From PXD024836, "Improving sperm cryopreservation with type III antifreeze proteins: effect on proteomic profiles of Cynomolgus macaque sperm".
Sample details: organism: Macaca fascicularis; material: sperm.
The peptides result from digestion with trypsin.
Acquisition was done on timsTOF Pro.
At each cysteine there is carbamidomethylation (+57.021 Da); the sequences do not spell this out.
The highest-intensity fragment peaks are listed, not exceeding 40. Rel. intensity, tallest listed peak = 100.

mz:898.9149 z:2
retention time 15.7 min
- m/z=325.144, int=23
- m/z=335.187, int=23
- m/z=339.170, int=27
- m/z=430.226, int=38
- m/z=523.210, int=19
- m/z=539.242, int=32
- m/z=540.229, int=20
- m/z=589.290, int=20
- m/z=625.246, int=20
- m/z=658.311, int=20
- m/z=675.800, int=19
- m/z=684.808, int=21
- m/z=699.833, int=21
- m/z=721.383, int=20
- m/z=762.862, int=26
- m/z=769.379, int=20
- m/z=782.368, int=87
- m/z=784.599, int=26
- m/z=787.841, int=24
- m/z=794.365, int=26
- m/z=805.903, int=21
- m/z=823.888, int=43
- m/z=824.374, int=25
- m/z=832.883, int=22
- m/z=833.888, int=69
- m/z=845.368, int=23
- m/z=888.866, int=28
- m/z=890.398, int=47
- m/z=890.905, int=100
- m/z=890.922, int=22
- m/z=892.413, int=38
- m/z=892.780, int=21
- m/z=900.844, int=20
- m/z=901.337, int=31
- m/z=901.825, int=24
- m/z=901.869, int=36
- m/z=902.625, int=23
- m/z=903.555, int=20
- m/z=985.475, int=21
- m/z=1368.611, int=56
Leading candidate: LCQHFEAVHSGTPVTN, probability 45%
Observed mass: 1795.815 Da
Peak annotations:
- m/z=325.144, int=23, annotation=?
- m/z=335.187, int=23, annotation=?
- m/z=339.170, int=27, annotation=?
- m/z=430.226, int=38, annotation=y4
- m/z=523.210, int=19, annotation=?
- m/z=539.242, int=32, annotation=b4
- m/z=540.229, int=20, annotation=?
- m/z=589.290, int=20, annotation=?
- m/z=625.246, int=20, annotation=?
- m/z=658.311, int=20, annotation=y7-NH3
- m/z=675.800, int=19, annotation=b12-NH3^2+
- m/z=684.808, int=21, annotation=?
- m/z=699.833, int=21, annotation=?
- m/z=721.383, int=20, annotation=?
- m/z=762.862, int=26, annotation=?
- m/z=769.379, int=20, annotation=?
- m/z=782.368, int=87, annotation=b14^2+
- m/z=784.599, int=26, annotation=?
- m/z=787.841, int=24, annotation=?
- m/z=794.365, int=26, annotation=y8-H2O
- m/z=805.903, int=21, annotation=?
- m/z=823.888, int=43, annotation=b15-H2O^2+
- m/z=824.374, int=25, annotation=b15-NH3^2+
- m/z=832.883, int=22, annotation=b15^2+
- m/z=833.888, int=69, annotation=?
- m/z=845.368, int=23, annotation=?
- m/z=888.866, int=28, annotation=?
- m/z=890.398, int=47, annotation=precursor-NH3^2+
- m/z=890.905, int=100, annotation=precursor-NH3^2+ 13C
- m/z=890.922, int=22, annotation=?
- m/z=892.413, int=38, annotation=?
- m/z=892.780, int=21, annotation=?
- m/z=900.844, int=20, annotation=?
- m/z=901.337, int=31, annotation=?
- m/z=901.825, int=24, annotation=?
- m/z=901.869, int=36, annotation=?
- m/z=902.625, int=23, annotation=?
- m/z=903.555, int=20, annotation=?
- m/z=985.475, int=21, annotation=b8
- m/z=1368.611, int=56, annotation=?